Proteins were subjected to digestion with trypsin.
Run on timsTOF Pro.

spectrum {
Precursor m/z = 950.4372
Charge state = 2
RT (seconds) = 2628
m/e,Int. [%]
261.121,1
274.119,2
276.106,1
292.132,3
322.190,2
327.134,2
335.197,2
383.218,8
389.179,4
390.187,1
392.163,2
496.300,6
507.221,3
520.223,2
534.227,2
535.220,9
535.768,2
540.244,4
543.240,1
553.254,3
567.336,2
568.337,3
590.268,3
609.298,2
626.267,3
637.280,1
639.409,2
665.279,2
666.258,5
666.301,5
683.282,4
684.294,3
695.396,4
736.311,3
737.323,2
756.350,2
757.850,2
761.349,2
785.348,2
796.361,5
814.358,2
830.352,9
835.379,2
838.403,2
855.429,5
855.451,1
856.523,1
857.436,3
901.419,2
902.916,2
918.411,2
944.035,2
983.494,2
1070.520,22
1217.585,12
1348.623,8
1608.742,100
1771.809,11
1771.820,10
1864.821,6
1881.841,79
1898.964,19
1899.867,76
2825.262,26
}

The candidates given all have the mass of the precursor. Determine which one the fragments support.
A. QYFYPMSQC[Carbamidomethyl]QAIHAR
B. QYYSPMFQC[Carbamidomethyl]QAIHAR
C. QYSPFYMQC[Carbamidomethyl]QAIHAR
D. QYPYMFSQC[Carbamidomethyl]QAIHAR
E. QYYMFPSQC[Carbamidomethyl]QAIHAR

Choice D, QYPYMFSQC[Carbamidomethyl]QAIHAR.

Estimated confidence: 99%
Labelled peaks: y3 +HAR at 383.218, y4 +I at 496.300, y5 +A at 567.336, y6 +Q at 695.396, y7 +C[Carbamidomethyl] at 855.429, y8 +Q at 983.494, y9 +S at 1070.520, y9++ at 535.768, y10 +F at 1217.585, y10++ at 609.298, y11 +M at 1348.623, y12++ +Y at 756.350, y13 +P at 1608.742, y14 +Y at 1771.809, b2 +QY at 292.132, b3 +P at 389.179, b5 +YM at 683.282, b6 +F at 830.352, y7-NH3 at 838.403, y11-NH3++ at 666.301, y13-NH3++ at 796.361, b2-H2O at 274.119, b4-NH3 at 535.220, b5-H2O at 665.279, b5-NH3 at 666.258, parent at 1899.867, internal-AIH at 322.190, internal-PYM at 392.163, internal-PYMFS at 626.267